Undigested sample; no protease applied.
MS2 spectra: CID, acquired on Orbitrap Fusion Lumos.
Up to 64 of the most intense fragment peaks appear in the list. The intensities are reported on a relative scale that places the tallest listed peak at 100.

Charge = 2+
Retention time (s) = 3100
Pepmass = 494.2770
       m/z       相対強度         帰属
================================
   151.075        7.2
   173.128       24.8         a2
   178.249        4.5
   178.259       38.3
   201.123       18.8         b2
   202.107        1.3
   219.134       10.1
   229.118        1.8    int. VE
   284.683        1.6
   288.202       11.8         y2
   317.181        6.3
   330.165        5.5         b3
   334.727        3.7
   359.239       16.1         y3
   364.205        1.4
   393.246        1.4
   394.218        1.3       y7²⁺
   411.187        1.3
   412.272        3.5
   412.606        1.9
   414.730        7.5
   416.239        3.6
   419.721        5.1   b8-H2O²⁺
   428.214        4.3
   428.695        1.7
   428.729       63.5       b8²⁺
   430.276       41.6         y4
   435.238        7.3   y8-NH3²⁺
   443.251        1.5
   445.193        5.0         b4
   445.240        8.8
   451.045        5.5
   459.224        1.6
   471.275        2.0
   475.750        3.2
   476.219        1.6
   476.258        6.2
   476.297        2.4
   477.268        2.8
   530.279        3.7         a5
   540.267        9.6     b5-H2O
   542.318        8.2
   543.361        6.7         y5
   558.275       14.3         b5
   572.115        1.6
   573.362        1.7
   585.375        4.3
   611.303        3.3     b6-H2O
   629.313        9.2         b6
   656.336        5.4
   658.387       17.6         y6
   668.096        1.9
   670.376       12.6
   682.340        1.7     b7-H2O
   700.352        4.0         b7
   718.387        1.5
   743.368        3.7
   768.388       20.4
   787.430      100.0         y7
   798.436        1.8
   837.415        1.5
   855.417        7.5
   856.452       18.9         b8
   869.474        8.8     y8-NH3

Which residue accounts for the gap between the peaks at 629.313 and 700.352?
A gap of 71.039 fits alanine (A), residue mass 71.037.

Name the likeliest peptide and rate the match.
TVEDIAARL
Certainty: very strong

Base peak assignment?
m/z 787.430, ion y7, the last 7 residues (EDIAARL), charge 1+.